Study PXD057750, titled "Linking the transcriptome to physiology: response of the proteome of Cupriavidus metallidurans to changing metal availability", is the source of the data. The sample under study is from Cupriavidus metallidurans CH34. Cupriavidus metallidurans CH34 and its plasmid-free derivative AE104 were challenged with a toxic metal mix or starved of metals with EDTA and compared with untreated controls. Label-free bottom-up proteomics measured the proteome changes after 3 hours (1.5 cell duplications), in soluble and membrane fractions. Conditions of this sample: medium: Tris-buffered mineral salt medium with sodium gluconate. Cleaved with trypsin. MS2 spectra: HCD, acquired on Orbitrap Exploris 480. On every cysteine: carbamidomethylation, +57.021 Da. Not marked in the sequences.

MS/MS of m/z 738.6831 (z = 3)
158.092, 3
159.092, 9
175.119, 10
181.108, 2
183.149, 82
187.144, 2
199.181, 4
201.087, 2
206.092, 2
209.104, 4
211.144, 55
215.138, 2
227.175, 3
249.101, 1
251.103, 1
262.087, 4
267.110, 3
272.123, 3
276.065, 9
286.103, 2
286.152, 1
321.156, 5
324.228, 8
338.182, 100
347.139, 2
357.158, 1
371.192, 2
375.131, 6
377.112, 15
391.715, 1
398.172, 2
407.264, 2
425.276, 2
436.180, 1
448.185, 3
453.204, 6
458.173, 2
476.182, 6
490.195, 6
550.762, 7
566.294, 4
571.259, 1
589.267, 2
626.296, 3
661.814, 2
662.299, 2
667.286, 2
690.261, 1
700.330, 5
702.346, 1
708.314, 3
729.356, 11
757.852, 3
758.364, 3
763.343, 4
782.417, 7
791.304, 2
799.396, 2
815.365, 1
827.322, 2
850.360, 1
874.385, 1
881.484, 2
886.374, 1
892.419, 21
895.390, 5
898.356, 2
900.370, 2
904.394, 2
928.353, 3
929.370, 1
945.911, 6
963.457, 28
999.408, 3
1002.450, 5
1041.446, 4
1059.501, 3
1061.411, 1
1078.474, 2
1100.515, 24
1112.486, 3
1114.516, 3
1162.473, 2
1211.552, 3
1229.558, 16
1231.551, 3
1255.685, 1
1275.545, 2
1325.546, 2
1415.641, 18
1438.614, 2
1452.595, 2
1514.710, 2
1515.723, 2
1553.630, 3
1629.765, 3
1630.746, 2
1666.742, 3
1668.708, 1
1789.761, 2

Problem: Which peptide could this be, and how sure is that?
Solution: PLLTCDVWEHAYYIDYR
Confidence: 99%
Runners-up: none

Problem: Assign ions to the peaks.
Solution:
* 338.182 = y2
* 183.149 = a2
* 211.144 = b2
* 963.457 = y7
* 1100.515 = y8
* 892.419 = y6
* 1415.641 = y10
* 1229.558 = y9
* 377.112 = TCD internal
* 729.356 = y5
* 175.119 = y1
* 159.092 = immonium W
* 276.065 = CD internal
* 324.228 = b3
* 550.762 = y8++
* 490.195 = LTCD internal
* 945.911 = y14++
* 476.182 = TCDV internal
* 453.204 = y3
* 375.131 = CDV internal
* 700.330 = b6
* 1002.450 = y15++
* 895.390 = y13++
* 321.156 = y2-NH3
* 262.087 = TC internal
* 566.294 = y4
* 199.181 = LL-CO internal
* 209.104 = HA internal
* 267.110 = EH internal
* 626.296 = b10++
* 227.175 = LL internal
* 708.314 = y10++
* 1114.516 = b9
* 757.852 = y11++
* 158.092 = y1-NH3
* 1211.552 = y9-H2O
* 215.138 = LT internal
* 1515.723 = y11 isotope
* 187.144 = LT-CO internal
* 1630.746 = b13-H2O
* 1789.761 = y13
* 799.396 = b7
* 1514.710 = y11
* 181.108 = HA-CO internal
* 425.276 = b4
* 398.172 = AYY internal
* 661.814 = b11++
* 407.264 = b4-H2O
* 436.180 = y3-NH3
* 886.374 = y13-H2O++
* 815.365 = y12++

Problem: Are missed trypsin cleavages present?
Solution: None were missed.